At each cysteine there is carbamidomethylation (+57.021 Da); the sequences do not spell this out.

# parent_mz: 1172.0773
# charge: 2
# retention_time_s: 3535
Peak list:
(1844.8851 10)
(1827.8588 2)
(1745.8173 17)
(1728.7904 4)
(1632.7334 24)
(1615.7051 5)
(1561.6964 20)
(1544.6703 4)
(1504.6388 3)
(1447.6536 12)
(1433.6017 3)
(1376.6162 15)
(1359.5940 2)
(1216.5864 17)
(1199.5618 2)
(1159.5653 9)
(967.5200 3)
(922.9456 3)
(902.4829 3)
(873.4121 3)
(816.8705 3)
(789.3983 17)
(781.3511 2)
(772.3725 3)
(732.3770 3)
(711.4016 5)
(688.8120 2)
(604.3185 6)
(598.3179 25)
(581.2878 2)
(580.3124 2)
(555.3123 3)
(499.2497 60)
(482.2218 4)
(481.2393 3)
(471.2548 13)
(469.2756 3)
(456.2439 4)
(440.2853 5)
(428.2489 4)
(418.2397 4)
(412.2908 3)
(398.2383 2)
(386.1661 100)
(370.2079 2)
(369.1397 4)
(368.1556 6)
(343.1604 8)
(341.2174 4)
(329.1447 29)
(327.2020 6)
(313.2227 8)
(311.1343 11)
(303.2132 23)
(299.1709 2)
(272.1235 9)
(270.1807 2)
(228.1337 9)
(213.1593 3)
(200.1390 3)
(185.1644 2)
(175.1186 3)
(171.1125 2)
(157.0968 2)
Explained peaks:
y_2 303.2132
y_3 418.2397
y_4 604.3185
y_5 732.3770
y_6 789.3983
y_7 902.4829
y_9 1159.5653
y_10 1216.5864
y_11 1376.6162
y_11++ 688.8120
y_12 1447.6536
y_13 1561.6964
y_13++ 781.3511
y_14 1632.7334
y_14++ 816.8705
y_15 1745.8173
y_15++ 873.4121
y_16 1844.8851
y_16++ 922.9456
b_2 272.1235
b_3 329.1447
b_4 386.1661
b_5 499.2497
b_6 598.3179
b_7 711.4016
b_10 967.5200
y_6-NH3 772.3725
y_10-NH3 1199.5618
y_11-NH3 1359.5940
y_13-NH3 1544.6703
y_14-NH3 1615.7051
y_15-NH3 1728.7904
y_16-NH3 1827.8588
b_3-H2O 311.1343
b_4-H2O 368.1556
b_5-H2O 481.2393
b_6-H2O 580.3124
a_5 471.2548
int(LG) 171.1125
int(IV-CO) 185.1644
int(IV) 213.1593
int(LGG) 228.1337
int(GIV) 270.1807
int(LAN) 299.1709
int(GGIV) 327.2020
int(LGGI) 341.2174
int(LANA) 370.2079
int(VLAN) 398.2383
Candidate: [Carbamyl]-DLGGIVLANACGPCIGQWDRK
P(correct): 0.99
Also possible: none close
Molecular formula: C99H159N31O31S2 | Precursor error: +6.0 ppm | Explained intensity: 89% | Cleavages seen: 17 of 20 | Organism: Homo sapiens | Precursor neutral mass: 2342.140 Da | Order not fixed by the main ion series: D1-L2, P13-C14, R20-K21

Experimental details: The material is from Homo sapiens. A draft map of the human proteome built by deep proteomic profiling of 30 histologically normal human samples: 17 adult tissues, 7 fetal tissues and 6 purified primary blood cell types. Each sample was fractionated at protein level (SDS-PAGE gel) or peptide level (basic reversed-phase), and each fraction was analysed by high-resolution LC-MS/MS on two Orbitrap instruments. Sample details: clinical group: histologically normal; time: fetal; material: testis; extract: basic reversed-phase peptide fractionation; method: basic reversed-phase fractionation, LTQ Orbitrap Elite; fraction: 21. Peptides were generated by digestion with trypsin. Method used for fragmentation: HCD.